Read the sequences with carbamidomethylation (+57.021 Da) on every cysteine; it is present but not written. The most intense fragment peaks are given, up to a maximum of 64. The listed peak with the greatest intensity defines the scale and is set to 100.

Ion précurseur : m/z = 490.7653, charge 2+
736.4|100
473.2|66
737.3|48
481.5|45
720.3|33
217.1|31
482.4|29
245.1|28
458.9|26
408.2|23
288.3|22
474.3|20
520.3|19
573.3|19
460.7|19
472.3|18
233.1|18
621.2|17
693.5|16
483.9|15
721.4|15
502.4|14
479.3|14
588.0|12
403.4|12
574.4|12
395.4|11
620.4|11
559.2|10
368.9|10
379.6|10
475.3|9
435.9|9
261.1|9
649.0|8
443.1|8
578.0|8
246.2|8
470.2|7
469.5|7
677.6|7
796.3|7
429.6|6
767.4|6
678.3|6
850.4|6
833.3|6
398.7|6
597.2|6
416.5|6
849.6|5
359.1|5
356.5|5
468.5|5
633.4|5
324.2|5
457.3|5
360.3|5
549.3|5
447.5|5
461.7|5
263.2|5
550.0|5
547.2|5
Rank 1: MLYAVDIR (confident)
Modified residues: none | Formula: C44H73N11O12S | Precursor mass error: -0.0 ppm | Matched intensity: 41% | Bond coverage: 6 of 7 | Neutral mass: 979.516 Da | Order not shown by the fragments: I7-R8
Assignments:
736.4|100 "y6"
473.2|66 "unknown"
737.3|48 "y6 M+1"
481.5|45 "precursor-H2O 2+"
720.3|33 "unknown"
217.1|31 "a2"
482.4|29 "unknown"
245.1|28 "b2"
458.9|26 "unknown"
408.2|23 "b3"
288.3|22 "y2"
474.3|20 "unknown"
520.3|19 "unknown"
573.3|19 "y5"
460.7|19 "unknown"
472.3|18 "unknown"
233.1|18 "unknown"
621.2|17 "unknown"
693.5|16 "b6"
483.9|15 "unknown"
721.4|15 "unknown"
502.4|14 "y4"
479.3|14 "b4"
588.0|12 "unknown"
403.4|12 "y3"
574.4|12 "unknown"
395.4|11 "unknown"
620.4|11 "unknown"
559.2|10 "unknown"
368.9|10 "y6 2+"
379.6|10 "unknown"
475.3|9 "unknown"
435.9|9 "unknown"
261.1|9 "unknown"
649.0|8 "unknown"
443.1|8 "unknown"
578.0|8 "unknown"
246.2|8 "unknown"
470.2|7 "unknown"
469.5|7 "unknown"
677.6|7 "unknown"
796.3|7 "unknown"
429.6|6 "unknown"
767.4|6 "unknown"
678.3|6 "unknown"
850.4|6 "unknown"
833.3|6 "unknown"
398.7|6 "unknown"
597.2|6 "unknown"
416.5|6 "unknown"
849.6|5 "y7"
359.1|5 "unknown"
356.5|5 "unknown"
468.5|5 "unknown"
633.4|5 "unknown"
324.2|5 "unknown"
457.3|5 "unknown"
360.3|5 "unknown"
549.3|5 "unknown"
447.5|5 "unknown"
461.7|5 "unknown"
263.2|5 "unknown"
550.0|5 "unknown"
547.2|5 "unknown"

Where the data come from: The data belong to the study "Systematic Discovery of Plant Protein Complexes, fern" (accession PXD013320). Source species: Ceratopteris richardii. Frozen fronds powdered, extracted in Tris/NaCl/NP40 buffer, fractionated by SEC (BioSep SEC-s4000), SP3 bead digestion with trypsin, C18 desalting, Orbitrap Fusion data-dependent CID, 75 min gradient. Experimental condition: run type: fraction series; material: frond extract; extract: native extract, size exclusion chromatography. Cleavage enzyme: trypsin. Acquired on Orbitrap Fusion. Fragment tolerance: 0.5 m/z.